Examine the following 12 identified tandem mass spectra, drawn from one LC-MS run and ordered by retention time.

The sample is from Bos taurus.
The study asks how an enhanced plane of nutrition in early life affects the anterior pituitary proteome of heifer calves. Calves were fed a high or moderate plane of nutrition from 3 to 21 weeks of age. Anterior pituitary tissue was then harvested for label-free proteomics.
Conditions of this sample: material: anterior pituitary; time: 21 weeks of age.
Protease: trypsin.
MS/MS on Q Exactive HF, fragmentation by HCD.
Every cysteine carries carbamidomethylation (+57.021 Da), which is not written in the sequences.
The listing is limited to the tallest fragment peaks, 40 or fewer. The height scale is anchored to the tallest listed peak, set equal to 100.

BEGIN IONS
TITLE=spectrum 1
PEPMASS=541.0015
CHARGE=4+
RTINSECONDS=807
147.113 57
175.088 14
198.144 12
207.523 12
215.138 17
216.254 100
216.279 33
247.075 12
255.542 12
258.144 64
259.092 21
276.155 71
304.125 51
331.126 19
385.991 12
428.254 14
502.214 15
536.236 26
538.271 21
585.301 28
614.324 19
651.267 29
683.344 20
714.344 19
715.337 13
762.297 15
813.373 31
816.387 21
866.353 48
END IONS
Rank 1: AKREESNEITHSQDMEEK
Est. probability: 90%
Matched intensity: 56% | Observed mass: 2159.977 Da | Order taken from the database: A1-E5, S6-T10, S12-Q13, M15-E16
Fragment ions: 147.11 [y1], 215.14 [internal IT], 247.08 [internal DM], 258.14 [y2-H2O], 259.09 [internal EE], 276.16 [y2], 331.13 [internal ESN], 502.21 [y8²⁺], 536.24 [y4], 614.32 [b5], 651.27 [y5], 683.34 [b6-H2O], 762.30 [y6-NH3], 813.37 [b14²⁺], 866.35 [y7]

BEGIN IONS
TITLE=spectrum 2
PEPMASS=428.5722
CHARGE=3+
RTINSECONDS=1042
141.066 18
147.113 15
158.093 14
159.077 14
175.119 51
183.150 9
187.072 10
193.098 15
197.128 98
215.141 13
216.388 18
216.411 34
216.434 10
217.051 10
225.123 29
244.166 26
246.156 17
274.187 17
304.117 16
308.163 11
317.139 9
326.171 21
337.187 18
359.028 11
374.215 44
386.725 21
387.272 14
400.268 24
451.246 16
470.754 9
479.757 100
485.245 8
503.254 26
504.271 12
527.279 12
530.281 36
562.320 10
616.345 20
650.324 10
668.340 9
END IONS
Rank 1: CRPINQQIVR
Est. probability: 90%
Matched intensity: 13% | Observed mass: 1282.695 Da | Order taken from the database: C1-R2, P3-I4, N5-Q7
Fragment ions: 158.09 [y1-NH3], 175.12 [y1], 274.19 [y2], 317.14 [b2], 387.27 [y3], 527.28 [b4]

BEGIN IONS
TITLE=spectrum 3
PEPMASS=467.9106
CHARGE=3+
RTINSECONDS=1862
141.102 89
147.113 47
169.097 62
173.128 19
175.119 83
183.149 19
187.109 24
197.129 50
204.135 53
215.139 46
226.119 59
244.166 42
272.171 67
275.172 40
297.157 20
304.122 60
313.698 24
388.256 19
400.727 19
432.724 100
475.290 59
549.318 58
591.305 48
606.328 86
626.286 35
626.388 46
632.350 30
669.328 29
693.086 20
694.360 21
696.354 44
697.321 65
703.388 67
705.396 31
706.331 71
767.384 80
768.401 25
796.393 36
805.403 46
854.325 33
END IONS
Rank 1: RPGEEGAVMSLAGK
Est. probability: 99%
Matched intensity: 29% | Observed mass: 1400.710 Da | Order taken from the database: R1-G6
Fragment ions: 147.11 [y1], 187.11 [y2-NH3], 204.14 [y2], 275.17 [y3], 388.26 [y4], 475.29 [y5], 606.33 [y6], 626.29 [b6], 669.33 [a7], 697.32 [b7], 705.40 [y7], 768.40 [a8], 796.39 [b8]

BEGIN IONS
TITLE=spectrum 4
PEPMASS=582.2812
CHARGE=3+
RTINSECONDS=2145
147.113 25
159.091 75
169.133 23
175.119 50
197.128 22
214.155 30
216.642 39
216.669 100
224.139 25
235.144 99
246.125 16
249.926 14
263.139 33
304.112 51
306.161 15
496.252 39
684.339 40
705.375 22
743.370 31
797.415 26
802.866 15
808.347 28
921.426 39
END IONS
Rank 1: VYWENGAQITSPHDK
Est. probability: 90%
Matched intensity: 35% | Observed mass: 1743.822 Da | Order taken from the database: V1-Y2, W3-Q8, I9-S11, P12-D14
Fragment ions: 147.11 [y1], 159.09 [imm W], 235.14 [a2], 263.14 [b2], 496.25 [y4], 797.42 [y7]

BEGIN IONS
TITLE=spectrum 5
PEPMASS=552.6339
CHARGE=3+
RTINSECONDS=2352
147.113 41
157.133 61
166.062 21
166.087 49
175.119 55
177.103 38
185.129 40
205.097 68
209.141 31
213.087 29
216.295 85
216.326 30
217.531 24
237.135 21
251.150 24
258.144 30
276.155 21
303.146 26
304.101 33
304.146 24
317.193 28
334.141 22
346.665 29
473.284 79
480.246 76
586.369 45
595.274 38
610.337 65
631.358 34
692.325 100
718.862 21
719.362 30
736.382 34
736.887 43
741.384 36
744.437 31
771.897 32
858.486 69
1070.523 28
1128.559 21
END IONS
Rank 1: IAYRPPDQELGVAAR
Est. probability: 90%
Matched intensity: 30% | Observed mass: 1654.880 Da | Order taken from the database: Y3-E9, G11-V12
Fragment ions: 157.13 [a2], 175.12 [y1], 185.13 [b2], 317.19 [y3], 473.28 [y5], 586.37 [y6], 736.38 [y13²⁺], 736.89 [y13²⁺+i], 741.38 [b14²⁺], 771.90 [y14²⁺], 1070.52 [b9]

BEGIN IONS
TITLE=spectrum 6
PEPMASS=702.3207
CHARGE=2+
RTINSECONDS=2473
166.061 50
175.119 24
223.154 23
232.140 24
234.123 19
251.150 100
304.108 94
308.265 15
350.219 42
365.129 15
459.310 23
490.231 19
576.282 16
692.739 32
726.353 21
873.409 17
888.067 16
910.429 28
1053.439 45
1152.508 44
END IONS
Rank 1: AESGWFHVEEGR
Est. probability: 90%
Matched intensity: 10% | Observed mass: 1402.627 Da | Order taken from the database: A1-F6, H7-E10
Fragment ions: 175.12 [y1], 232.14 [y2], 726.35 [y6]

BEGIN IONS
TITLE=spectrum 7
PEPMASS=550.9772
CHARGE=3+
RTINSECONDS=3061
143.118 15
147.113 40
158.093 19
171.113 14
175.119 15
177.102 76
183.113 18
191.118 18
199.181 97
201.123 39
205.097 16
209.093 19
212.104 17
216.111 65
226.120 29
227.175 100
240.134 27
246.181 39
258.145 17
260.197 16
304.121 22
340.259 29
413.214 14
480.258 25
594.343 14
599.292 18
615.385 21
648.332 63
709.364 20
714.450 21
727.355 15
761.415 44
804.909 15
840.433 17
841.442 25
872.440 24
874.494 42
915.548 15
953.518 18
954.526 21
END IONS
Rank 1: DKLENSLHVLNQIK
Est. probability: 90%
Matched intensity: 11% | Observed mass: 1649.910 Da | Order taken from the database: D1-H8, L10-Q12
Fragment ions: 147.11 [y1], 226.12 [b2-H2O], 260.20 [y2], 615.39 [y5], 714.45 [y6]
Likely co-fragmented peptide: LLIIGNSSVGK, 2+, precursor 550.84. Ions: 227.18 [b2], 340.26 [b3], 648.33 [y7], 761.42 [y8], 874.49 [y9]

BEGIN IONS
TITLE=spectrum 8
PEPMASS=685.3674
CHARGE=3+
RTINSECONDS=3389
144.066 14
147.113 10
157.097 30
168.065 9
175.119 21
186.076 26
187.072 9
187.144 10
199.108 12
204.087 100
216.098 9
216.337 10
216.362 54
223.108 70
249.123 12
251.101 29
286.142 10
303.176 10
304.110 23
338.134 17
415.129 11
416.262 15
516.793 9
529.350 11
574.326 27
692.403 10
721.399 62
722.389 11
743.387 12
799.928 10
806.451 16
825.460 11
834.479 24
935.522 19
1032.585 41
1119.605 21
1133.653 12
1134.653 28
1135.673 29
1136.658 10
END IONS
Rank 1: GVEGLIDIENPNRVAQTTK
Est. probability: 90%
Matched intensity: 8% | Observed mass: 2053.080 Da | Order taken from the database: G1-V2, G4-L5, D7-T18
Fragment ions: 147.11 [y1], 157.10 [b2], 286.14 [b3], 743.39 [y13²⁺], 799.93 [y14²⁺]
Likely co-fragmented peptide: SYSPTLFAQTVR, 2+, precursor 685.36. Ions: 175.12 [y1], 251.10 [b2], 338.13 [b3], 574.33 [y5], 721.40 [y6], 834.48 [y7], 1032.59 [y9]

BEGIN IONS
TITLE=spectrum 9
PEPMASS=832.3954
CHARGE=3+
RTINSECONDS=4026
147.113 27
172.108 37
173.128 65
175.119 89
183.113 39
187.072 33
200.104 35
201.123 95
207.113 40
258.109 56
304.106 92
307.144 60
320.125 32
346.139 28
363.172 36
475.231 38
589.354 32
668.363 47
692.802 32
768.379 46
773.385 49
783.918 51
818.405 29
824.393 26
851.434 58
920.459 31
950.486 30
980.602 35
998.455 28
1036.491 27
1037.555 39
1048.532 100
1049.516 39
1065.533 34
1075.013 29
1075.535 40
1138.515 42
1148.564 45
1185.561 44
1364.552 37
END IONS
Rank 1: QAYWQIHM(+15.99)DQLDVGSSLTVCK
Est. probability: 90%
Matched intensity: 21% | Observed mass: 2494.164 Da | Order taken from the database: Q1-A2, W4-L11, G14-V19
Fragment ions: 147.11 [y1], 172.11 [a2], 200.10 [b2], 307.14 [y2], 346.14 [b3-NH3], 363.17 [b3], 851.43 [y8], 950.49 [y9], 1036.49 [b18-H2O²⁺], 1065.53 [y10]

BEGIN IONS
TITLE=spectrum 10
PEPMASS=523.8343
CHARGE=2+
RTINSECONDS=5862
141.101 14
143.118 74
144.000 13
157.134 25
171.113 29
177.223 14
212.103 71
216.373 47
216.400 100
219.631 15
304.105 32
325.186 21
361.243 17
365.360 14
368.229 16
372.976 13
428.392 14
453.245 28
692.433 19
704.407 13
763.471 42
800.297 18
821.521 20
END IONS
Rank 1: GILAAFLTLK
Est. probability: 90%
Matched intensity: 27% | Observed mass: 1045.654 Da | Order taken from the database: G1-I2, A5-L7, T8-K10
Fragment ions: 143.12 [a2], 171.11 [b2], 361.24 [y3], 692.43 [y6], 763.47 [y7]

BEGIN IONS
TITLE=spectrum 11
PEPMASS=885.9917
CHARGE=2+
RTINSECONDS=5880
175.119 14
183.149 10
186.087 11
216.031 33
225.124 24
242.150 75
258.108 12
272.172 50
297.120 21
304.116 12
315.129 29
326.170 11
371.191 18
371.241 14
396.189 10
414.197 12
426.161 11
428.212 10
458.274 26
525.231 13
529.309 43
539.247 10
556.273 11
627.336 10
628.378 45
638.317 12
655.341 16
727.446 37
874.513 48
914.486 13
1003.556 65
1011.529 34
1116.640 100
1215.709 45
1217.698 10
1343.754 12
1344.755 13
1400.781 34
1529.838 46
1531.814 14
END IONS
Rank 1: LQEGQVLEFVVASVPR
Est. probability: 99%
Matched intensity: 80% | Observed mass: 1769.969 Da | Order taken from the database: L1-Q2
Fragment ions: 175.12 [y1], 186.09 [internal GQ], 225.12 [b2-NH3], 242.15 [b2], 258.11 [internal QE], 272.17 [y2], 297.12 [internal QEG-H2O], 315.13 [internal QEG], 371.19 [b3], 371.24 [y3], 414.20 [internal EGQV], 428.21 [b4], 458.27 [y4], 529.31 [y5], 539.25 [b5-NH3], 556.27 [b5], 628.38 [y6], 638.32 [b6-NH3], 655.34 [b6], 727.45 [y7], 874.51 [y8], 1003.56 [y9], 1116.64 [y10], 1215.71 [y11], 1400.78 [y13], 1529.84 [y14]

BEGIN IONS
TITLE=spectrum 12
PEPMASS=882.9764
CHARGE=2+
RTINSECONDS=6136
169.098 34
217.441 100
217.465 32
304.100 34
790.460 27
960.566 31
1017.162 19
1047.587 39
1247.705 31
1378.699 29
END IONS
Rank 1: AFPAMSLSGLFANAVLR
Est. probability: 90%
Matched intensity: 51% | Observed mass: 1763.938 Da | Order taken from the database: A1-M5, S6-L7, G9-L10, F11-A14, V15-R17
Fragment ions: 169.10 [internal PA], 790.46 [y7], 960.57 [y9], 1047.59 [y10], 1247.71 [y12], 1378.70 [b14]